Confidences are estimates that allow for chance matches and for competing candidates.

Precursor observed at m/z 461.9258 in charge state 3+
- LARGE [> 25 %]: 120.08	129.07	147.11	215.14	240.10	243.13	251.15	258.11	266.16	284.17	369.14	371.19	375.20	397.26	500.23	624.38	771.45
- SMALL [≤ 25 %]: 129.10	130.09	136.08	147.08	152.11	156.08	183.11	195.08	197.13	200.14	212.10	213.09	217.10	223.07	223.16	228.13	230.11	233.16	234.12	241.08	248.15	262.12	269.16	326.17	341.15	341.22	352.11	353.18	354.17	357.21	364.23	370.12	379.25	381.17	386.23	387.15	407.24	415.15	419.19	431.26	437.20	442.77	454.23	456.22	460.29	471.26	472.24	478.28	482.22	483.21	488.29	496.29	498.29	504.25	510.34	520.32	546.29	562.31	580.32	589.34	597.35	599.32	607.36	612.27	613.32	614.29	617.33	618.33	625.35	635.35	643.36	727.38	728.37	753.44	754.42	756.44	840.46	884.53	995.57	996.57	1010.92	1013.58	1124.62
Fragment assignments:
y(1) +K 147.11
y(2) +H 284.17
y(3) +L 397.26
y(4) +L 510.34
y(5) +N 624.38
y(6) +F 771.45
y(6)²⁺ 386.23
y(7) +I 884.53
y(7)²⁺ 442.77
y(8) +E 1013.58
b(2) +LE 243.13
b(3) +Q 371.19
b(4) +E 500.23
b(5) +I 613.32
y(1)-H2O 129.10
y(1)-NH3 130.09
y(2)-H2O 266.16
y(3)-H2O 379.25
y(5)-NH3 607.36
y(6)-NH3 754.42
y(8)-H2O 995.57
y(8)-H2O²⁺ 498.29
y(9)-NH3 1124.62
y(9)-H2O²⁺ 562.31
b(3)-H2O 353.18
b(3)-NH3 354.17
b(4)-H2O 482.22
b(4)-NH3 483.21
a(2) 215.14
a(4) 472.24
internal-NL-CO 200.14
internal-LH-CO 223.16
internal-NL 228.13
internal-EQ-CO 230.11
internal-FN-CO 234.12
internal-EQ-H2O 240.10
internal-LH 251.15
internal-EQ 258.11
internal-FN 262.12
internal-NLL 341.22
internal-LLH 364.23
internal-EQE-H2O 369.14
internal-IFN 375.20
internal-EQE 387.15
internal-NLLH 478.28
internal-IFNL 488.29
internal-EIFN 504.25
F immonium 120.08
y(8)-H2O+i 996.57
Proposed sequence: LEQEIFNLLHK
Estimated confidence: near certain, 99%
Competing matches: none in contention
PTMs: none
Elemental formula: C64H102N16O18
Theoretical neutral mass: 1382.7558 Da
Backbone bonds with an ion: 9 of 10

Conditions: The biological source of the sample is Homo sapiens. Ion dissociation was performed by HCD.